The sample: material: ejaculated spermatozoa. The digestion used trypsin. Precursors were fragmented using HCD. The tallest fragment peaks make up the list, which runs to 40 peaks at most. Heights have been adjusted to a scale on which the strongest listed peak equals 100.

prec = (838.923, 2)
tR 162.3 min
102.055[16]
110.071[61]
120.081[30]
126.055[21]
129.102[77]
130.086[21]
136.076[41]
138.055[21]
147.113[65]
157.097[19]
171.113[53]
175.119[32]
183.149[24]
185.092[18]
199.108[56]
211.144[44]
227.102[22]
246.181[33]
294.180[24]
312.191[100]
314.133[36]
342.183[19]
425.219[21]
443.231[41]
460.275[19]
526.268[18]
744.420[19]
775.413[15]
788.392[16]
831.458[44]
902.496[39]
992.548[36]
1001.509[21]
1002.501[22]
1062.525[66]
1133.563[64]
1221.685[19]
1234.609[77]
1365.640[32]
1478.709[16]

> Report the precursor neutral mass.
1675.831 Da. Working: subtract the proton mass 1.00728 from the m/z, then multiply by 2.

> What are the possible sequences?
TPLMTAC(cam)ASGNIDVVK
Confidence: high

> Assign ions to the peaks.
y1 at 147.11; y2 at 246.18; y4 at 460.28; y7 at 744.42; y8 at 831.46; y9 at 902.50; y10 at 1062.53; y11 at 1133.56; y12 at 1234.61; y13 at 1365.64; y15²⁺ at 788.39; b2 at 199.11; b3 at 312.19; b4 at 443.23; y1-H2O at 129.10; y1-NH3 at 130.09; b3-H2O at 294.18; b4-H2O at 425.22; b5-H2O at 526.27; a2 at 171.11; int(PL-CO) at 183.15; int(PL) at 211.14; int(PLM) at 342.18